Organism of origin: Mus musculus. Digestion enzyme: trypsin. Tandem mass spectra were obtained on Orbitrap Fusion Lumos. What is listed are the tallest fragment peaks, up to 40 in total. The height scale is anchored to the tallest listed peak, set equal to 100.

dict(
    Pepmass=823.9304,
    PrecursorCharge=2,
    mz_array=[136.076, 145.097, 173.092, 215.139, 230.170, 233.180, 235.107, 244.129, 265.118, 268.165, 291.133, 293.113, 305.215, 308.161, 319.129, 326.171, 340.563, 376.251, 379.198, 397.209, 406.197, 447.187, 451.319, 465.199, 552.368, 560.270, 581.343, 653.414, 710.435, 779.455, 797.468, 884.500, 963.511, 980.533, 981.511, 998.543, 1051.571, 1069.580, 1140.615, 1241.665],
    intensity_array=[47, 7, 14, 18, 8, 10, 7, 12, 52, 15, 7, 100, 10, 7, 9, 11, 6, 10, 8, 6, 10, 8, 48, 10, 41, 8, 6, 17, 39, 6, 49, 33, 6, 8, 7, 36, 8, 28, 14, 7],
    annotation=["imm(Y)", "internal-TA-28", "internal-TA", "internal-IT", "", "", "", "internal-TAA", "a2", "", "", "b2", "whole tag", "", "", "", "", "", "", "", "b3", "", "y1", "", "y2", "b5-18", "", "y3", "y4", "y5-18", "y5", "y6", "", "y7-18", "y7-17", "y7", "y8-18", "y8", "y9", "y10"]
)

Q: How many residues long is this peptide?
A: The peptide is 13 residues long.

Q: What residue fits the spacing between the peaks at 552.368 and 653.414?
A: The spacing of 101.046 matches threonine (T), whose residue mass is 101.048.

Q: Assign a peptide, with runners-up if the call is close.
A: YEITAANSSGTTK[TMTpro]
Chance of being right: 0.99

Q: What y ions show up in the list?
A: y1, y2, y3, y4, y5, y6, y7, y8, y9 and y10.

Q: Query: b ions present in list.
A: b2 and b3.